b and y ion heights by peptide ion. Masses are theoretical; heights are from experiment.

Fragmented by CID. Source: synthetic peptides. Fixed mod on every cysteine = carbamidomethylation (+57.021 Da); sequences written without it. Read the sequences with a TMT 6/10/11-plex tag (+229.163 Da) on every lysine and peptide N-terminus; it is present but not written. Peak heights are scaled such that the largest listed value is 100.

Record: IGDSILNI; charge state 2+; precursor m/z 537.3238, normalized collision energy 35
(246.145 35%)[y2] (343.254 14%)[b1] (359.229 20%)[y3] (400.276 5%)[b2] (472.313 52%)[y4]
(515.303 78%)[b3] (602.335 5%)[b4] (715.419 82%)[b5] (731.393 4%)[y7] (828.503 100%)[b6]
(942.546 27%)[b7]

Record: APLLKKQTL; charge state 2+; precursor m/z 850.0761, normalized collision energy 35
(301.207 17%)[b1] (398.260 1%)[b2] (491.347 1%)[b5 2+] (511.344 6%)[b3] (538.366 3%)[y5 2+]
(594.908 5%)[y6 2+] (624.428 8%)[b4] (669.976 15%)[b6 2+] (699.976 100%)[y8 2+] (718.466 13%)[y4]
(734.005 43%)[b7 2+] (784.529 33%)[b8 2+] (981.686 9%)[b5] (1075.724 15%)[y5] (1188.808 8%)[y6]
(1301.892 2%)[y7] (1398.945 52%)[y8]

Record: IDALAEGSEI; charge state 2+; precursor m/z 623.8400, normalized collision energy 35
(261.145 6%)[y2] (343.254 17%)[b1] (348.177 3%)[y3] (405.198 13%)[y4] (458.281 31%)[b2]
(529.318 17%)[b3] (534.241 49%)[y5] (605.278 100%)[y6] (642.402 31%)[b4] (713.440 63%)[b5]
(718.362 1%)[y7] (789.399 4%)[y8] (842.482 54%)[b6] (899.504 30%)[b7] (904.426 4%)[y9]
(986.536 27%)[b8] (1115.578 14%)[b9]

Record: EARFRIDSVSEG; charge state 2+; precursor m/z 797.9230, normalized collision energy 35
(359.213 6%)[b1] (430.250 1%)[b2] (501.806 3%)[b6 2+] (559.319 100%)[b7 2+] (586.351 3%)[b3]
(602.835 2%)[b8 2+] (618.820 28%)[y11 2+] (652.370 4%)[b9 2+] (695.886 3%)[b10 2+] (733.419 1%)[b4]
(760.407 20%)[b11 2+] (862.427 1%)[y8] (889.521 1%)[b5] (1009.495 4%)[y9] (1236.633 5%)[y11]